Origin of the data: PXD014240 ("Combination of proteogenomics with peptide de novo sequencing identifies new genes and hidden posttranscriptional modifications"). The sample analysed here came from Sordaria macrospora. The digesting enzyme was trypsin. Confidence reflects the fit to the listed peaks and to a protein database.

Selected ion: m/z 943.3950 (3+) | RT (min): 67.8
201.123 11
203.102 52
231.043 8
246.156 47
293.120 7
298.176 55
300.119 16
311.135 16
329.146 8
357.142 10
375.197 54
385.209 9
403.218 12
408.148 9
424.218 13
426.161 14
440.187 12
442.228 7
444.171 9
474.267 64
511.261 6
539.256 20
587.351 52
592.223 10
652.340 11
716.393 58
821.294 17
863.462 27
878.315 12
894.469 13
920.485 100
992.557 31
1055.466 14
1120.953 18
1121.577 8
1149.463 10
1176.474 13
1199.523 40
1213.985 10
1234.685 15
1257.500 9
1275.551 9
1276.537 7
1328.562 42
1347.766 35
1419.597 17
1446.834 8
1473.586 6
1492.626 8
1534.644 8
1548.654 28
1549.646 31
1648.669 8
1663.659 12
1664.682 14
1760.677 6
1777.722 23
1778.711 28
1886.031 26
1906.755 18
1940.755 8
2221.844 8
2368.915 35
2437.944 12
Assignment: TTLSGPSDYENDGYC[Glutathione]GFEIVEAR (confidence 90%)
Calculated mass: 2827.1589 Da | Share of listed intensity explained: 61% | Backbone bonds with an ion: 15 of 22 | Protein match: agmatinase (SMACR_04037, A0A8S8ZX87) | Location: 255-277 | Species: Sordaria macrospora | Order not fixed by the main ion series: L3-S4, P6-Y9, G13-Y14, A22-R23
Assignments: 201.123 is internal-LS; 203.102 is b2; 246.156 is y2; 298.176 is b3-H2O; 300.119 is internal-PSD; 329.146 is internal-SGPS; 357.142 is internal-GPSD; 375.197 is y3; 385.209 is b4-H2O; 403.218 is b4; 442.228 is b5-H2O; 474.267 is y4; 587.351 is y5; 592.223 is internal-PSDYE; 716.393 is y6; 863.462 is y7; 920.485 is y8; 1328.562 is y9; 1548.654 is y11; 1549.646 is y11 iso1; 1663.659 is y12; 1760.677 is y13-NH3; 1777.722 is y13; 1778.711 is y13 iso1; 1906.755 is y14; 2368.915 is y18